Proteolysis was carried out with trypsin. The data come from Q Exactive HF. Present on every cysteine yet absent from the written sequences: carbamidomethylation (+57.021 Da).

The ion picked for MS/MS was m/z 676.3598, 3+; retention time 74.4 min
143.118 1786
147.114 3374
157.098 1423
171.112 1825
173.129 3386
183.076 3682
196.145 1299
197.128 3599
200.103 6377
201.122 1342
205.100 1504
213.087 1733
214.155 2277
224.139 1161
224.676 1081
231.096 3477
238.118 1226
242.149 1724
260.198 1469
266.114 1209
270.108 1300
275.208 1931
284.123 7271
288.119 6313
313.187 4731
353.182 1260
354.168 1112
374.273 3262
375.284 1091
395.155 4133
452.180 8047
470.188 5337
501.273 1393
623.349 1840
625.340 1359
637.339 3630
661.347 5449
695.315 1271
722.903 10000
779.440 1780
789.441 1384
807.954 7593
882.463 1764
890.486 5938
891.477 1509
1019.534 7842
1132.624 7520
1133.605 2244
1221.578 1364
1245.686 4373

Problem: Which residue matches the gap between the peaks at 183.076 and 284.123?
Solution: The spacing comes out at 101.047. That corresponds to threonine (T), residue mass 101.048.

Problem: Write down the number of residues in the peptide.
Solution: 19 amino acid residues.

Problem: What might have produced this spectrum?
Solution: [Gln->pyro-Glu]-QATEGLAQLIETKGDDVKK
Estimated confidence: confident, 99%

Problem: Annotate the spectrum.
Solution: 143.12 (int. GL-CO); 147.11 (y1); 171.11 (int. GL); 183.08 (b2); 200.10 (int. AQ); 213.09 (int. TE-H2O); 214.16 (int. QL-CO); 231.10 (int. TE); 242.15 (int. QL); 266.11 (b3-H2O); 270.11 (int. TEG-H2O); 275.21 (y2); 284.12 (b3); 288.12 (int. TEG); 313.19 (int. LAQ); 374.27 (y3); 395.16 (b4-H2O); 452.18 (b5-H2O); 470.19 (b5); 501.27 (y9-H2O++); 623.35 (y11++); 661.35 (y6); 722.90 (y13++); 779.44 (y14++); 789.44 (y7); 807.95 (y15++); 890.49 (y8); 1019.53 (y9); 1132.62 (y10); 1221.58 (b12-NH3); 1245.69 (y11)

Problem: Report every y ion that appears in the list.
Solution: y1, y2, y3, y6, y7, y8, y9, y10, y11, y13, y14 and y15.

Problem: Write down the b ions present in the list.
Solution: b2, b3 and b5.

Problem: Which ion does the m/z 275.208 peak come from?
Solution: The peak at m/z 275.208 is the ion y2, which here means the last 2 residues (KK), charge 1+.